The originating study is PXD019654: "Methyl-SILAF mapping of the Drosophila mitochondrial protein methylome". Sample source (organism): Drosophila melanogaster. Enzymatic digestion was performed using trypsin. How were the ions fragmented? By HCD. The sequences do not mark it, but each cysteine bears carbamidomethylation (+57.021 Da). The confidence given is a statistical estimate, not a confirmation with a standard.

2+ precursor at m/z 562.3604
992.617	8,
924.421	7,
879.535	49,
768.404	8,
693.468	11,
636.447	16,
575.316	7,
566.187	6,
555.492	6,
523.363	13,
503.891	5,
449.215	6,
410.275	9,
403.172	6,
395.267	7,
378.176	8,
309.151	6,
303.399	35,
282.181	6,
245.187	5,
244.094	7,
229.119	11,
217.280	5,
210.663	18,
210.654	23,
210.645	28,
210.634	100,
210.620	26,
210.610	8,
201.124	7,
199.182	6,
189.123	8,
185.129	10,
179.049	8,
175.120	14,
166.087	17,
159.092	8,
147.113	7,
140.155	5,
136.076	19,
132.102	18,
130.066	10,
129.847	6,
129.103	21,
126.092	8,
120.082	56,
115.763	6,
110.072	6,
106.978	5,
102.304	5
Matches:
  KPAIIIGADLL (prob. 99%)
Calculated mass: 1122.7012 Da
Precursor mass error: +4.4 ppm
Bonds covered: 6 of 10
Precursor neutral mass: 1122.706 Da
Peptide ends: one end was not made by the enzyme
Residues the ladder does not order: K1-I4, A8-D9
What each peak is: y1 132.102; y2 245.187; b4 410.275; b5 523.363; b6 636.447; b7 693.468; b9 879.535; b10 992.617